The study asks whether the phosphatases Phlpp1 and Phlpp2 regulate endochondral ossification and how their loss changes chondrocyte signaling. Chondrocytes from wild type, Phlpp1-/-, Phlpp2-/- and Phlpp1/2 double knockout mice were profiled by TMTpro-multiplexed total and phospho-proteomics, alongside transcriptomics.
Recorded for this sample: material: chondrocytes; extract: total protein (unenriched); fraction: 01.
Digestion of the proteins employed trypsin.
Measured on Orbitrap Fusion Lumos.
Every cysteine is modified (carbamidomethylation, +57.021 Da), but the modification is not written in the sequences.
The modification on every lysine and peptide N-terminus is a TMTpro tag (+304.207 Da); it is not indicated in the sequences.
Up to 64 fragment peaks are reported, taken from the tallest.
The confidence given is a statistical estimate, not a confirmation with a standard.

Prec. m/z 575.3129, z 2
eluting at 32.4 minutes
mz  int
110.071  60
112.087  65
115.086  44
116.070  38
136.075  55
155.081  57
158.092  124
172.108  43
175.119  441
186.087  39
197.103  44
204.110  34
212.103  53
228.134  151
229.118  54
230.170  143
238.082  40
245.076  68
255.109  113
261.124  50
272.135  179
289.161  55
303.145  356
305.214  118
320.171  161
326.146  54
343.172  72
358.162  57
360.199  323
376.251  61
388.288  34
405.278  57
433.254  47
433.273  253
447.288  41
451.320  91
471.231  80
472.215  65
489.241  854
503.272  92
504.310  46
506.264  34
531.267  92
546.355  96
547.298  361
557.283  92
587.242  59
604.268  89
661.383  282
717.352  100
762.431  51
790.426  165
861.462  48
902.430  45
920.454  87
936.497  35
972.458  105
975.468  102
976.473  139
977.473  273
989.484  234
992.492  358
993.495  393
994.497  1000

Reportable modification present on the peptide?
No, nothing to report.

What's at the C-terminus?
Arginine (R)

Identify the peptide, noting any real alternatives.
QLDEANR (0.99)

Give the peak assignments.
R-NH3 immonium at 112.087, y1-NH3 at 158.092, y1 at 175.119, y2-NH3 at 272.135, y2 at 289.161, tag ion at 305.214, y3-NH3 at 343.172, int. LDE at 358.162, y3 at 360.199, a1 at 405.278, b1 at 433.273, y4-H2O at 471.231, y4-NH3 at 472.215, y4 at 489.241, b2 at 546.355, y5-NH3 at 587.242, y5 at 604.268, b3 at 661.383, y6 at 717.352, a4 at 762.431, b4 at 790.426, b5 at 861.462

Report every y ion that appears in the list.
y1, y2, y3, y4, y5 and y6.

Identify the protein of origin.
GA-binding protein subunit beta-1 (Gabpb1, Q00420), residues 341 to 347.